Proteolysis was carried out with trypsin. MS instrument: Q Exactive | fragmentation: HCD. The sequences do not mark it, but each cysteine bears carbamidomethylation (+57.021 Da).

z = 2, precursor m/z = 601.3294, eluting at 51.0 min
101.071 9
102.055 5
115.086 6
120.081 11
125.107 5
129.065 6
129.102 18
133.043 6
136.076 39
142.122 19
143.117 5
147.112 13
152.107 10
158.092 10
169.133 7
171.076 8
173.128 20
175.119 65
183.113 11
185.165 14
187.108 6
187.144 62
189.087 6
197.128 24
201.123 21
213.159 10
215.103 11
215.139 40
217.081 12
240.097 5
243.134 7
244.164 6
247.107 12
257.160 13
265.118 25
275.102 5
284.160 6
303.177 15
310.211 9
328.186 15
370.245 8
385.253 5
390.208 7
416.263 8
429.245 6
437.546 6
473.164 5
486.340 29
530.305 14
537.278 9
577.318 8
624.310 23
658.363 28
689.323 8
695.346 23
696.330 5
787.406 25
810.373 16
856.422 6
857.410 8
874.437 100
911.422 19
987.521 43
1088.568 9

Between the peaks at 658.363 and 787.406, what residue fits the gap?
A difference of 129.043 is observed; it matches glutamate (E), residue mass 129.043.

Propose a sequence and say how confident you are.
LTISEQNIQR, probability 0.99

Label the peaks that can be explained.
y1 at 175.119; y2 at 303.177; y3 at 416.263; y4 at 530.305; y5 at 658.363; y6 at 787.406; y7 at 874.437; y8 at 987.521; y9 at 1088.568; b2 at 215.139; y1-NH3 at 158.092; y7-H2O at 856.422; y7-NH3 at 857.410; b2-H2O at 197.128; b3-H2O at 310.211; a2 at 187.144; int. IS-CO at 173.128; int. IS-H2O at 183.113; int. SE-CO at 189.087; int. IS at 201.123; int. SE at 217.081; immonium Q at 101.071; immonium E at 102.055
Probably co-isolated: EYTDASFTNR, 2+, precursor 602.27. Ions: y3 at 390.208; y4 at 537.278; y5 at 624.310; y6 at 695.346; y7 at 810.373; y8 at 911.422